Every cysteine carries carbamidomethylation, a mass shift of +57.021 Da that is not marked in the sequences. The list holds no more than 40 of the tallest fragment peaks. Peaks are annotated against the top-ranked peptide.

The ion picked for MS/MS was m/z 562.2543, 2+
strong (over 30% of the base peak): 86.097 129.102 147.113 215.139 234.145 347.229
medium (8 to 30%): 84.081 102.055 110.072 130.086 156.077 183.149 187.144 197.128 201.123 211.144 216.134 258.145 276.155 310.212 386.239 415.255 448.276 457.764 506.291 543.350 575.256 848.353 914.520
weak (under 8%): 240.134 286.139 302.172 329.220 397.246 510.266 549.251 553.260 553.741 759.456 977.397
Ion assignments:
129.102: y1-H2O
147.113: y1
258.145: y2-H2O
848.353: b7
276.155: y2
130.086: y1-NH3
84.081: immonium K-NH3
575.256: b4
102.055: immonium E
549.251: y5
553.741: prec-NH3++
977.397: b8
Top hit: (+42.01)-RFNDGTDEK [0.35]; or something unlisted [0.65]
Measured neutral mass: 1122.494 Da

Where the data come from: Sampled organism(s): Mus musculus. The sample: strain: C57BL/6; material: jejunum enterocytes. Digest: trypsin. Fragmentation = HCD.